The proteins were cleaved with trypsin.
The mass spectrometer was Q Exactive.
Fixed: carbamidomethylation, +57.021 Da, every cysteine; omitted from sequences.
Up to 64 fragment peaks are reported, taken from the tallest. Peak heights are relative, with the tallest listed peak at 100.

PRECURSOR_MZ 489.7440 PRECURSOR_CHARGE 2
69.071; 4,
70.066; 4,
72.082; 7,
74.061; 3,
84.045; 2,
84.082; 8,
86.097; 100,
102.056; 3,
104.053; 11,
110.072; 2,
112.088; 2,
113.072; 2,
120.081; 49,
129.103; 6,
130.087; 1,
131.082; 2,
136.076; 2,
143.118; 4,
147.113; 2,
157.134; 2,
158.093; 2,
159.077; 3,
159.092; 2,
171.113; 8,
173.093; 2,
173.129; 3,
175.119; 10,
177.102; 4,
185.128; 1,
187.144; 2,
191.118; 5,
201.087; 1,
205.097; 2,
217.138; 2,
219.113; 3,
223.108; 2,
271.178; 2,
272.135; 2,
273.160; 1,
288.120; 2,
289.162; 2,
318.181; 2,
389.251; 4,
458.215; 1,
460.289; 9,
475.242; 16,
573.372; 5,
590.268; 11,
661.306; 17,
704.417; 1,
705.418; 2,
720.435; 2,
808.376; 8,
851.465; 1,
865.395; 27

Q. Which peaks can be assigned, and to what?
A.
175.12	y(1) +R
289.16	y(2) +N
475.24	y(3) +W
590.27	y(4) +D
661.31	y(5) +A
808.38	y(6) +F
865.40	y(7) +G
171.11	b(2) +IG
318.18	b(3) +F
158.09	y(1)-NH3
272.14	y(2)-NH3
458.22	y(3)-NH3
143.12	a(2)
177.10	int(GF-CO)
191.12	int(FA-CO)
205.10	int(GF)
219.11	int(FA)
86.10	immonium L/I
112.09	immonium R-NH3
120.08	immonium F
159.09	immonium W

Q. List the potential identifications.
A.
- IGFADWNR (99%)
Probable second peptide in the scan: ASEAETTAMIATIR [z=3] - b(2) 159.08, b(3) 288.12, y(3) 389.25, y(4) 460.29, y(5) 573.37, y(6) 704.42